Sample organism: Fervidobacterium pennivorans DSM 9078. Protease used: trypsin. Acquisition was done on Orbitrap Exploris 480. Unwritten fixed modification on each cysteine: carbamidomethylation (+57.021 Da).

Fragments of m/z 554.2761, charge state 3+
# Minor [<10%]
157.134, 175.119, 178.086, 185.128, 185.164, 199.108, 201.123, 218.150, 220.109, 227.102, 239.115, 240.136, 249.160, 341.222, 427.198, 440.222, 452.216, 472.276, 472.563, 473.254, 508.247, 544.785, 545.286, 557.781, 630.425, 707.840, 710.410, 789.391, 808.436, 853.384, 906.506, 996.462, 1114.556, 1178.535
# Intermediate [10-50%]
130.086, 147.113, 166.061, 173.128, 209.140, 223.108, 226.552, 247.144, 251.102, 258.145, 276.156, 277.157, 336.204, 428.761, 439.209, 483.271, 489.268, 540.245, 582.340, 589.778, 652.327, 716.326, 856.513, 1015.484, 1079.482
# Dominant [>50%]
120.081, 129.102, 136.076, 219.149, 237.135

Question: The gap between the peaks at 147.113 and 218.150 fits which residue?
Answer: That is a gap of 71.037, so it matches alanine (A) (residue mass 71.037).

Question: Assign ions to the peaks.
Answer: 120.081 is immonium F, 129.102 is y1-H2O, 130.086 is y1-NH3, 136.076 is immonium Y, 147.113 is y1, 199.108 is int(PE-CO), 201.123 is y2-NH3, 209.140 is int(VH-CO), 218.150 is y2, 219.149 is a2, 227.102 is int(PE), 237.135 is int(VH), 247.144 is b2, 336.204 is int(VVH), 427.198 is y7^2, 439.209 is y11^3, 452.216 is y4, 473.254 is b8^2, 483.271 is b4, 489.268 is y5-CH4SO, 508.247 is y9-CH4SO^2, 540.245 is y9^2, 557.781 is y10-CH4SO^2, 582.340 is b5, 589.778 is y10^2, 652.327 is y6-CH4SO, 707.840 is y12^2, 716.326 is y6, 789.391 is y7-CH4SO, 808.436 is b7, 853.384 is y7, 1015.484 is y9-CH4SO, 1079.482 is y9, 1114.556 is y10-CH4SO

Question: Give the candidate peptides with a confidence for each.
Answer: FVVHVPEHYTSM[Oxidation]AK
Conf.: 99%